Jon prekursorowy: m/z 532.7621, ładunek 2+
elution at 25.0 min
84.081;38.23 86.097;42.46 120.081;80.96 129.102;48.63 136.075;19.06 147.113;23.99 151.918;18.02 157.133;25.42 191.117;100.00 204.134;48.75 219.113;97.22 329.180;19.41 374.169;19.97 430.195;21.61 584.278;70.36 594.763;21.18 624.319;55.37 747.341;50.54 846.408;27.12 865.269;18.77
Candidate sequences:
* AFVYHQDGK: confident
Chemical formula: C49H69N13O14
Calculated monoisotopic mass: 1063.5087 Da
Precursor mass error: +0.9 ppm
Intensity explained: 74%
Cleavages seen: 5 of 8
Protein: Molybdopterin molybdenumtransferase (BATR1942_04905, A0ABM5LW08)
Taxon: Bacillus atrophaeus
Measured neutral mass: 1063.510 Da
Assignments:
84.081;38.23[immonium K-NH3] 86.097;42.46[?] 120.081;80.96[immonium F] 129.102;48.63[y(1)-H2O] 136.075;19.06[immonium Y] 147.113;23.99[y(1)] 151.918;18.02[?] 157.133;25.42[?] 191.117;100.00[a(2)] 204.134;48.75[y(2)] 219.113;97.22[b(2)] 329.180;19.41[?] 374.169;19.97[?] 430.195;21.61[y(4)-NH3] 584.278;70.36[y(5)] 594.763;21.18[?] 624.319;55.37[?] 747.341;50.54[y(6)] 846.408;27.12[y(7)] 865.269;18.77[?]

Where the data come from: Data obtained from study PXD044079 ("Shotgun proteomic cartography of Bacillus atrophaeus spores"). In terms of species, the sample is from Bacillus atrophaeus ATCC 9372. The sample: strain: ATCC 9372; material: spores; extract: SDS-PAGE single band, trypsin digest. Proteolysis: trypsin. Instrument: Q Exactive HF.